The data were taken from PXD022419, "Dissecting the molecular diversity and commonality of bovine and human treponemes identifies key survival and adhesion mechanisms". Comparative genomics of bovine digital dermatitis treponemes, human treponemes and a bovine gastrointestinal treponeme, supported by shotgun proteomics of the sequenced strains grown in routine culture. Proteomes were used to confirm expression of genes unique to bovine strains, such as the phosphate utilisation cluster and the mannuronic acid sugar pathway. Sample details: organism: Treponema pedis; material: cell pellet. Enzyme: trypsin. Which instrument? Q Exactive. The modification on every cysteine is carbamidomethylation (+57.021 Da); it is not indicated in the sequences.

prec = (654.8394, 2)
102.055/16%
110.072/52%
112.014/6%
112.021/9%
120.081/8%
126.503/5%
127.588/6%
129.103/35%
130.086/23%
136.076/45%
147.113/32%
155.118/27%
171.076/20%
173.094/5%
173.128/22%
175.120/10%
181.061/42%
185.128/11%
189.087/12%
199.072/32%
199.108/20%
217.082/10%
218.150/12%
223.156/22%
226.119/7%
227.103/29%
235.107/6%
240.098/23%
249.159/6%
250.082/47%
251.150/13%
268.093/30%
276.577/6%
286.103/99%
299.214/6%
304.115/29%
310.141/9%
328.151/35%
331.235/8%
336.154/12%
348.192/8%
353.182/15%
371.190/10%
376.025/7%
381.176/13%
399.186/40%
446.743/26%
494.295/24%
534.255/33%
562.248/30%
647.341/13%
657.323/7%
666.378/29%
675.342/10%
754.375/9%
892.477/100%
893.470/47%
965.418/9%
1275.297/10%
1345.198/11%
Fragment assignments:
* 102.055 = a1
* 129.103 = y1-H2O
* 130.086 = y1-NH3
* 136.076 = imm. Y
* 147.113 = y1
* 173.094 = internal TA
* 185.128 = internal LA
* 189.087 = a2
* 199.072 = b2-H2O
* 199.108 = internal PE-CO
* 217.082 = b2
* 218.150 = y2
* 227.103 = internal PE
* 235.107 = internal AY
* 286.103 = b3-H2O
* 304.115 = b3
* 310.141 = internal PET-H2O
* 328.151 = internal PET
* 331.235 = y3
* 336.154 = internal TAY
* 348.192 = internal AYL
* 399.186 = b4-H2O
* 446.743 = y8++
* 494.295 = y4
* 562.248 = internal PETAY
* 666.378 = y6
* 892.477 = y8
Putative IDs:
1) ESSIPETAYLAK, confident, 99%
Modifications: none; Elemental formula: C58H93N13O21; Bonds covered: 8 of 11; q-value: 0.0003; Source protein: NHL repeat-containing protein (TPE_1926, S5ZVR2); Location: 608-619; Order not fixed by the main ion series: E1-S2, P5-E6, T7-A8